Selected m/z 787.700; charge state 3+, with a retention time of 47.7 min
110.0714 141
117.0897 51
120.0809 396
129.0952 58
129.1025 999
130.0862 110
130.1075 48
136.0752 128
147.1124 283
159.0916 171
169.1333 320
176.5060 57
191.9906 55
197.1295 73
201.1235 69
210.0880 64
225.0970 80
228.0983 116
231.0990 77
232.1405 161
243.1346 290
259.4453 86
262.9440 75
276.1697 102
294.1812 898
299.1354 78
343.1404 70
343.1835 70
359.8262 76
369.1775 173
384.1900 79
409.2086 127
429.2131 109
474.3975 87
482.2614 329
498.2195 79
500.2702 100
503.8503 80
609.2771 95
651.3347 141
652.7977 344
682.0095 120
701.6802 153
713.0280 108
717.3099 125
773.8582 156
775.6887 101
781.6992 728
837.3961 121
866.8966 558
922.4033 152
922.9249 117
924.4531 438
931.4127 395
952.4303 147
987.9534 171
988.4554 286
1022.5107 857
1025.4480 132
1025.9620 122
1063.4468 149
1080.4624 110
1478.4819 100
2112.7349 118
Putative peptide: EEKIEWLESHQDADIEDFK
Confidence in the match: 0.99
Also possible: n/a
Elemental formula: C104H153N25O38 | Explained intensity: 67% | Protein: Endoplasmic reticulum chaperone BiP (HSPA5, P11021) | Taxon: Homo sapiens | Measured neutral mass: 2360.078 Da | Order not fixed by the main ion series: E1-K3, H10-Q11, A13-D14, I15-E16
Explained peaks: 129.10 y1-18 | 294.18 y2 | 781.70 precursor-18^3 | 866.90 y14^2 | 120.08 imm. F | 931.41 y15^2 | 652.80 y11^2 | 482.26 b4-18 | 243.13 int IE | 988.46 y16^2 M+1 | 147.11 y1 | 369.18 b3-18 | 987.95 y16^2 | 159.09 imm. W | 773.86 y13^2 | 922.40 y15-18^2 | 1063.45 y9-17 | 952.43 y8 | 110.07 imm. H | 651.33 y5 | 1025.45 b17-18^2 | 409.21 y3 | 717.31 y12^2 | 1025.96 b17-17^2 | 837.40 y7 | 130.09 y1-17 | 429.21 int IEW | 276.17 y2-18 | 500.27 b4 | 609.28 y10^2 | 225.10 int SH | 231.10 a2 | 130.11 y1-18 M+1

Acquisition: Organism(s): Homo sapiens. Frag. method: HCD.